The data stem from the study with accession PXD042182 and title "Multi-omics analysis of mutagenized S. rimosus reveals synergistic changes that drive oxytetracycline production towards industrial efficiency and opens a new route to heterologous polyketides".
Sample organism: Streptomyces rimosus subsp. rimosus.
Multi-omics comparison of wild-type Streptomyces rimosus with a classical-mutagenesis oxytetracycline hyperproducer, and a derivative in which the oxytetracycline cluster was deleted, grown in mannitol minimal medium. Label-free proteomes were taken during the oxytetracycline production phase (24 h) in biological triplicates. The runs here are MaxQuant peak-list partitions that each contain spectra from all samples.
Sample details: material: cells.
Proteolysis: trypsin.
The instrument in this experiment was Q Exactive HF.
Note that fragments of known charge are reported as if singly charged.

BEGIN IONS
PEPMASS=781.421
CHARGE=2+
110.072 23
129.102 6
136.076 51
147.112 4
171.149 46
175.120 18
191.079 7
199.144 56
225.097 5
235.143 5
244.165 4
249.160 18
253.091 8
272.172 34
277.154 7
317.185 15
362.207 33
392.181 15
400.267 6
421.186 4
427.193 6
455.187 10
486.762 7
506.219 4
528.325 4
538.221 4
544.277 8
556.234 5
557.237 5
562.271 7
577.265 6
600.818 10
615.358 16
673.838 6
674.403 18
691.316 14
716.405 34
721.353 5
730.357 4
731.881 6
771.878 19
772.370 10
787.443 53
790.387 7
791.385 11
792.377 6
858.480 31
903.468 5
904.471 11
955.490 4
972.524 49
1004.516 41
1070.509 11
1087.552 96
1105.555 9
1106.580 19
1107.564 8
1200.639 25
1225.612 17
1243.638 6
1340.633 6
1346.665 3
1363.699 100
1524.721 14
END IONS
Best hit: VVYLDNAATSQKPR, probability 0.99
PTMs: none | Chemical formula: C68H112N20O22 | Calculated monoisotopic mass: 1560.8260 Da | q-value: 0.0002 | Protein match: cysteine desulfurase (csd, A0ABY3Z8R4) | Location: 30-43 | Taxon: Streptomyces rimosus | Residues the ladder does not order: none
Peak identities: 136.076 [Y immonium], 171.149 [a2], 175.120 [y1], 199.144 [b2], 249.160 [internal YL-CO], 272.172 [y2], 277.154 [internal YL], 362.207 [b3], 392.181 [internal YLD], 400.267 [y3], 486.762 [y9 2+], 528.325 [y4], 544.277 [y10 2+], 600.818 [y11 2+], 615.358 [y5], 673.838 [y12-NH3 2+], 716.405 [y6], 731.881 [y13 2+], 787.443 [y7], 858.480 [y8], 955.490 [y9-NH3], 972.524 [y9], 1087.552 [y10], 1200.639 [y11], 1346.665 [y12-NH3], 1363.699 [y12]